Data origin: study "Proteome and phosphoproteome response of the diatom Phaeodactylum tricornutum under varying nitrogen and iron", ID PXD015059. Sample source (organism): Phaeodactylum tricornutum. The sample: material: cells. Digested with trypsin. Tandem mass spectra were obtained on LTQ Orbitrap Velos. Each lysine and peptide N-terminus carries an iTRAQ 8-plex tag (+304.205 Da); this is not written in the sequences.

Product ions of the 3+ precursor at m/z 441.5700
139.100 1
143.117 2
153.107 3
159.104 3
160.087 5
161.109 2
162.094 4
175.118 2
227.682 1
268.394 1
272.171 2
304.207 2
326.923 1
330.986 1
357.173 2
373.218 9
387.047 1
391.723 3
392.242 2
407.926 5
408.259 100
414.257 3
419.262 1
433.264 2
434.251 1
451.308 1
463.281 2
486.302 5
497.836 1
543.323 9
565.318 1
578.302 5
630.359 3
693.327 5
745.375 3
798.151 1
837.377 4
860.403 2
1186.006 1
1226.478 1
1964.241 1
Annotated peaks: 373.218: y3, 543.323: y5, 486.302: y4, 578.302: b3, 693.327: b4, 837.377: b6, 630.359: y6, 745.375: y7, 175.118: y1, 392.242: b1, 272.171: y2, 463.281: b2, 860.403: y8
Candidate peptides: {"SADDSGITPR": "90%"}
Elemental formula: C47[13C]7H91N16[15N]O21 | Theoretical neutral mass: 1321.6781 Da | Error: +7.6 ppm | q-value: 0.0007 | Protein match: Uncharacterized protein (PTTT1_LOCUS26344, A0A8J9X340) | Protein positions: 51-60 | Organism: Phaeodactylum tricornutum | Residues the ladder does not order: none